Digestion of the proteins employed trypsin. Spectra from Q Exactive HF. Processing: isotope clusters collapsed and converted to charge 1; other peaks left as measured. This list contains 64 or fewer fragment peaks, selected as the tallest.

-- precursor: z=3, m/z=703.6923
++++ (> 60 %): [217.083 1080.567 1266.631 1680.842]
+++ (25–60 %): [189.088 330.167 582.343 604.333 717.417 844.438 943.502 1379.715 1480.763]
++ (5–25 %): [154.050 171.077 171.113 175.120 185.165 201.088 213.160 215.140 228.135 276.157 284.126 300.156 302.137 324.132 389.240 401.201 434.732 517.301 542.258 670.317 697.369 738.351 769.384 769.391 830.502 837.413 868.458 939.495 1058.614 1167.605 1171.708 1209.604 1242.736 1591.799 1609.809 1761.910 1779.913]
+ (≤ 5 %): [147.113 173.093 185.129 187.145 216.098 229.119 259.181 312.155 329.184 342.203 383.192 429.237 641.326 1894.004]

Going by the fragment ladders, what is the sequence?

For precursor m/z 703.6923 and charge 3+: neutral mass 2108.055 Da.

y ions: C-terminus first, starting mass water plus a proton (19.018):
y1 175.120: +156.102 = R
y ion 582.343: +407.223 = a gap (residues unknown)
y ion 697.369: +115.026 = D
y ion 844.438: +147.069 = F
y ion 943.502: +99.064 = V
y ion 1080.567: +137.065 = H
y ion 1209.604: +129.037 = E
y ion 1266.631: +57.027 = G
y ion 1379.715: +113.084 = L/I
y ion 1480.763: +101.048 = T
y ion 1609.809: +129.046 = E
y ion 1680.842: +71.033 = A
y ion 1779.913: +99.071 = V
Gap from the last y ion to MH+: 329.15 = a gap (residues unknown)

From the N-terminus, the b series, with one proton (1.007) as its origin:
b2 217.083: +216.076 = perhaps D + T, or E + S (order unknown)
b3 330.167: +113.084 = L/I
b4 429.237: +99.070 = V

These steps get as far as [216.076]LVAETLGEHVFD[407.223]R, leaving the gaps open. Any L could be I.

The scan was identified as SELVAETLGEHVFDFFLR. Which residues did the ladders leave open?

Gap 216.076 -> SE (216.075)
Gap 407.223 -> FFL (407.221)
The whole peptide comes to 2108.058 Da, against 2108.055 measured.

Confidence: almost certain
Ions assigned:
- 175.120: y1
- 582.343: y4
- 697.369: y5
- 844.438: y6
- 943.502: y7
- 1080.567: y8
- 1209.604: y9
- 1266.631: y10
- 1379.715: y11
- 1480.763: y12
- 1609.809: y13
- 1680.842: y14
- 1779.913: y15
- 217.083: b2
- 330.167: b3
- 429.237: b4
- 1591.799: y13-H2O
- 1761.910: y15-H2O
- 312.155: b3-H2O
- 189.088: a2
- 171.113: VA internal
- 173.093: AE-CO internal
- 185.165: LV-CO internal
- 187.145: TL-CO internal
- 201.088: AE internal
- 213.160: LV internal
- 215.140: TL internal
- 284.126: AET-H2O internal
- 300.156: VAE internal
- 302.137: AET internal
- 324.132: GEH internal
- 342.203: ELV internal